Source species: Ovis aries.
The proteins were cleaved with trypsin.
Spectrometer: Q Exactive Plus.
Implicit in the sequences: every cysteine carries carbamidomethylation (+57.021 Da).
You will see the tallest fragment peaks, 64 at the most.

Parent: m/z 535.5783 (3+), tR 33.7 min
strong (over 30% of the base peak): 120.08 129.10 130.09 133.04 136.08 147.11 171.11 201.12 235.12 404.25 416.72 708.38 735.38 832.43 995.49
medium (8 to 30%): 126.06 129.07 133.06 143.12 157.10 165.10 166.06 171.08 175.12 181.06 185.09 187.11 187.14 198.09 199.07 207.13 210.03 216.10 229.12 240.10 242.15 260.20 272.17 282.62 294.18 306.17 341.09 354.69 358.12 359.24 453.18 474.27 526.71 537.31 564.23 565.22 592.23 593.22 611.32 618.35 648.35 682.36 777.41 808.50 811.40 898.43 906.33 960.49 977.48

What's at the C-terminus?
The residue is lysine (K).

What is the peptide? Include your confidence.
QSCPHPSEFMGSIK [firm, 99%]

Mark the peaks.
imm. F: 120.08
y1-H2O: 129.10
y1-NH3: 130.09
imm. C(cam): 133.04
y1: 147.11
b2-H2O: 198.09
b2-NH3: 199.07
b2: 216.10
y2: 260.20
b3-H2O: 358.12
y4: 404.25
b8-H2O^2: 453.18
b9-H2O^2: 526.71
b5-H2O: 592.23
b5-NH3: 593.22
y6: 682.36
y7: 811.40
y8: 898.43
b8-NH3: 906.33
y9-H2O: 977.48
y9: 995.49

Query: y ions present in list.
y1, y2, y4, y6, y7, y8 and y9.

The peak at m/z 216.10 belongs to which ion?
The signal at m/z 216.10 corresponds to b2, namely the first 2 residues (QS), charge 1+.

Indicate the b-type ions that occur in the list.
b2.